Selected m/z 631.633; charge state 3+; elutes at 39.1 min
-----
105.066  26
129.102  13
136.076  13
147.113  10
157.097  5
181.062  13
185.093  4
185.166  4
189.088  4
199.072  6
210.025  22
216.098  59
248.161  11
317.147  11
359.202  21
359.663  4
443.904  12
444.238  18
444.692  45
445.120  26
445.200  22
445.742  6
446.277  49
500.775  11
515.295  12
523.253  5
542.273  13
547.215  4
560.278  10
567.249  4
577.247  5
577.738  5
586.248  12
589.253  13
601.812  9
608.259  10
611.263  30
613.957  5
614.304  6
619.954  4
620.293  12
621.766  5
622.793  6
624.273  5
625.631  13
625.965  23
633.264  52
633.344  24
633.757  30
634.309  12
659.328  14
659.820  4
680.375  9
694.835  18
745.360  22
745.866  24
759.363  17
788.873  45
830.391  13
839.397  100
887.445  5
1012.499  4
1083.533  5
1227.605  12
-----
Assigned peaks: 129.102 -> internal GV-CO; 157.097 -> internal GV; 185.093 -> internal PS; 189.088 -> internal TS; 199.072 -> b2-NH3; 216.098 -> b2; 317.147 -> b3; 359.202 -> y3; 444.238 -> y8^2+; 500.775 -> y9^2+; 515.295 -> y5; 601.812 -> y11^2+; 625.631 -> precursor-H2O^3+; 625.965 -> precursor-NH3^3+; 659.328 -> y12^2+; 694.835 -> y13^2+; 745.360 -> y14^2+; 745.866 -> y14^2+ M+1; 759.363 -> y7; 788.873 -> y15^2+; 830.391 -> y16-H2O^2+; 839.397 -> y16^2+; 887.445 -> y8
Candidate: SQTSTADSDLKEDGVPSR
P(correct): 0.99
Molecular formula: C75H125N23O34 | Monoisotopic mass: 1891.8759 Da | Source protein: MAP/microtubule affinity-regulating kinase 3 (Mark3, Q8VHF0) | Measured neutral mass: 1891.877 Da | Residues the ladder does not order: S1-Q2, S8-D9, E12-D13, G14-V15, P16-R18

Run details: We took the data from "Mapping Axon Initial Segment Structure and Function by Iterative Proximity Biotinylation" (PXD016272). Origin (species): Rattus norvegicus. Sample conditions: strain: Sprague-Dawley; material: primary hippocampal neurons; extract: streptavidin pull-down of biotinylated proteins. Proteins were digested with trypsin. Fragmentation was done with HCD.